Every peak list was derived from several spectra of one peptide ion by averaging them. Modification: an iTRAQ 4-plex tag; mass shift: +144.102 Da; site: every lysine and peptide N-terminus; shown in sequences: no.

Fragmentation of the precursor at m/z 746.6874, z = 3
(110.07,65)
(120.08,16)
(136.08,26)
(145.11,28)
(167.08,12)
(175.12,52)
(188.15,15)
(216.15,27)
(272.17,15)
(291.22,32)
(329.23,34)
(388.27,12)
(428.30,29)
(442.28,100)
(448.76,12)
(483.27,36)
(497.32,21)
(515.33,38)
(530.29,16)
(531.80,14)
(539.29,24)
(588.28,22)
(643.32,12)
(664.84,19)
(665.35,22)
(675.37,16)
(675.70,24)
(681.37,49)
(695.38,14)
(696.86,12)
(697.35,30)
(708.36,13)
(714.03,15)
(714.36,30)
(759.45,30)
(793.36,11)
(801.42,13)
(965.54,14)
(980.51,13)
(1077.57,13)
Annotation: y1 +R 175.12 | y4 +PGI 442.28 | y7 +PSS(ph) 793.36 | y11^2+ 588.28 | b1 +A 216.15 | b2 +I 329.23 | b3 +V 428.30 | b4 +S 515.33 | b6 +PF 759.45 | b7^2+ +H 448.76 | y7-H3PO4 695.38 | y10-H3PO4 980.51 | y11-H3PO4 1077.57 | y11-H3PO4^2+ 539.29 | b4-H2O 497.32 | b8-H3PO4 965.54 | b8-H3PO4^2+ 483.27 | b9-H3PO4^2+ 531.80 | a1 188.15 | precursor-H3PO4^3+ 714.03 | immonium H 110.07 | immonium F 120.08 | cleaved tag 145.11 | precursor-H3PO4^3+ M+1 714.36
Interpretation: AIVSPFHS(ph)PPSTPSS(ph)PGIR
Estimated confidence: very likely
Alternatives: AIVSPFHS(ph)PPSTPS(ph)SPGIR [long shot]
Elemental formula: C91[13C]3H150N25[15N]O33P2; Theoretical neutral mass: 2237.0405 Da; Bond coverage: 10 of 18; From protein: CapZ-interacting protein (Rcsd1, Q3UZA1); Protein's organism: Mus musculus

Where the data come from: Material from Mus musculus was analysed. Precursors were fragmented using HCD.